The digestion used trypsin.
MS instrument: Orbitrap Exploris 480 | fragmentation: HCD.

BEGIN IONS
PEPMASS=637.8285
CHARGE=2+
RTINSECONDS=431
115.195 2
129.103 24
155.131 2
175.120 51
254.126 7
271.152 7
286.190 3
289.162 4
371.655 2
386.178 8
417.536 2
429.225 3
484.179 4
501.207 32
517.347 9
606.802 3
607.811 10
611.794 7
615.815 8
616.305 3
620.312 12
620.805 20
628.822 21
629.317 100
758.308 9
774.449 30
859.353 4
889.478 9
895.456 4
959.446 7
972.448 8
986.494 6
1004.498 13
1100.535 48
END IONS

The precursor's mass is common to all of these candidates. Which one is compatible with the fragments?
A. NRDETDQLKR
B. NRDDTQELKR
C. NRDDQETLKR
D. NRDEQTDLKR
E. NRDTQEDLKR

Option C. Matching b and y ions: 8 for A, 10 for B, 12 for C, 8 for D and 8 for E.

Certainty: 0.99
Matched peaks:
ion	m/z
p-NH3^2+	629.317
y1	175.120
b9	1100.535
b4	501.207
y6	774.449
p-H2O^2+	628.822
y8	1004.498
y7	889.478
y4	517.347
b6	758.308
b8	972.448
b3	386.178
b2-NH3	254.126
b2	271.152
y8-H2O	986.494
b4-NH3	484.179
b7	859.353
y2-NH3	286.190